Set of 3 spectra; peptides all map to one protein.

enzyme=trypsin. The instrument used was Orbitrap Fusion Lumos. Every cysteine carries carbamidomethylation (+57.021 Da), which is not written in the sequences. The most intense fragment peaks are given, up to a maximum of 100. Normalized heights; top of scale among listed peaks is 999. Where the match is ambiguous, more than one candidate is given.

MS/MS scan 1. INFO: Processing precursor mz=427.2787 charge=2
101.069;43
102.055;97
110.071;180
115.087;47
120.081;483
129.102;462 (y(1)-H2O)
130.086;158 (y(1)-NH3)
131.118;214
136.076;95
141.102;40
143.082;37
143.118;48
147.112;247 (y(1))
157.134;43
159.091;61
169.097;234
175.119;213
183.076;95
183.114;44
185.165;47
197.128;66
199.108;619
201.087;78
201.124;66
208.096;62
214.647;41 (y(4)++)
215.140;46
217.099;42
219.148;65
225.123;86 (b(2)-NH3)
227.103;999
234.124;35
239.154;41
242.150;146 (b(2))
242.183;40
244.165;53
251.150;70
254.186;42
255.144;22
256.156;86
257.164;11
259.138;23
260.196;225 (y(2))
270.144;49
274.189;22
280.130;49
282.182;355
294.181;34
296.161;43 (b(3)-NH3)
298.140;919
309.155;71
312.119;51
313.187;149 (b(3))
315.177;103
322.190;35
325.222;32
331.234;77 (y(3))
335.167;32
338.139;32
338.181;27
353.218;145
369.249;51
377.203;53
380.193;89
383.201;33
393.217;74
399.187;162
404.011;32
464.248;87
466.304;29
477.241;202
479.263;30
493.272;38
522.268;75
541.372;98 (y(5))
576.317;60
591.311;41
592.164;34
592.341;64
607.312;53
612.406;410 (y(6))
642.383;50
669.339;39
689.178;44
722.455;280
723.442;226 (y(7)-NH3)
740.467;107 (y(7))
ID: IQALPAIK
Confidence in the match: 99%

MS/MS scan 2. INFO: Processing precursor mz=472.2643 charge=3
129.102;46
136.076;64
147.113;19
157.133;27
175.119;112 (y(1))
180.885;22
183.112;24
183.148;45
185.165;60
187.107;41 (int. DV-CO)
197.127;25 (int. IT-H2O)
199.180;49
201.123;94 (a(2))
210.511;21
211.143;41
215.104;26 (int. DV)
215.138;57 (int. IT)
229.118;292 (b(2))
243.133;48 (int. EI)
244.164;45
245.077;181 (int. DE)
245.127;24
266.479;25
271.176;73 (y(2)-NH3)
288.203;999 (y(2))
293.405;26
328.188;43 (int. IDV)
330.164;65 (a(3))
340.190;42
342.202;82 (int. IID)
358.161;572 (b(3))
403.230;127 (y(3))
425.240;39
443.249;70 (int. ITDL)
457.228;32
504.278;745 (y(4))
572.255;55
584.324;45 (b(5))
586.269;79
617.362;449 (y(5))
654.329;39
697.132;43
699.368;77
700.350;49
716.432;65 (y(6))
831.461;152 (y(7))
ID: IDEIIDVITDLR
Confidence in the match: 99%

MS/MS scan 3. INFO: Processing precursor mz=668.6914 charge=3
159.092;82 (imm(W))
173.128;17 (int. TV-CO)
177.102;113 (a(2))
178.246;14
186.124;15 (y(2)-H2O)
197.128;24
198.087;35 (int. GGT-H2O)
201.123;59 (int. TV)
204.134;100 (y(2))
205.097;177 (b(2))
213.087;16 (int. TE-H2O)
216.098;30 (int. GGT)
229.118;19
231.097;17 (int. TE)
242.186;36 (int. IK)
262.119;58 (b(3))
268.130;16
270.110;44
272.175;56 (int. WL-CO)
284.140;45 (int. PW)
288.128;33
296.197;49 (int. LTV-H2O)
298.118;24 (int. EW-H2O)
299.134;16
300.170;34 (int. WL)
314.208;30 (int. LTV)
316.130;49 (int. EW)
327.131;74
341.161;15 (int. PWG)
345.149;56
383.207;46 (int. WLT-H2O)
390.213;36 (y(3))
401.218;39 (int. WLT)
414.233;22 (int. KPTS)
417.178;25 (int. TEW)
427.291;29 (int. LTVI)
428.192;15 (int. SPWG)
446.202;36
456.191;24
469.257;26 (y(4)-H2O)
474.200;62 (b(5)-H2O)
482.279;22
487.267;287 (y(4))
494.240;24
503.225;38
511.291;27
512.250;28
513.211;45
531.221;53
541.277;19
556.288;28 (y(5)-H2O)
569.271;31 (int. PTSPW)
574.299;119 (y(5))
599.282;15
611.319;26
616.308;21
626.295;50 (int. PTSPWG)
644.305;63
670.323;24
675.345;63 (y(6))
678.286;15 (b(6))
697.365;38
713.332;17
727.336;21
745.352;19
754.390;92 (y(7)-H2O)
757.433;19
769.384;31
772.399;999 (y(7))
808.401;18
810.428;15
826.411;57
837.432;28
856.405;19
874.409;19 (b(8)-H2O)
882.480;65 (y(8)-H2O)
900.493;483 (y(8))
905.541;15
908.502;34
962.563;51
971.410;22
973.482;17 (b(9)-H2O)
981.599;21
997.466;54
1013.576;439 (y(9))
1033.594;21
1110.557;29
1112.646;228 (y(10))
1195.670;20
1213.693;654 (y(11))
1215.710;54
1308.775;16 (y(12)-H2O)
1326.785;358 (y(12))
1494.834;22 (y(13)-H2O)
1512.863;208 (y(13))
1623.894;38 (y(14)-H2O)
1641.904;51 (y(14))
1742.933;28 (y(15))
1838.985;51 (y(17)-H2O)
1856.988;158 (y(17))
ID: FGGTEWLTVIKPTSPWGK
Confidence in the match: 99%

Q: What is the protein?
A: glutathione transferase (g.28539, A0A1B6EPW4, Cuerna arida).

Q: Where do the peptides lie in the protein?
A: FGGTEWLTVIKPTSPWGK (37-54), IDEIIDVITDLR (92-103), IQALPAIK (189-196).

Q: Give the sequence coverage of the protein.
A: 38 of 218 amino acid residues (17%).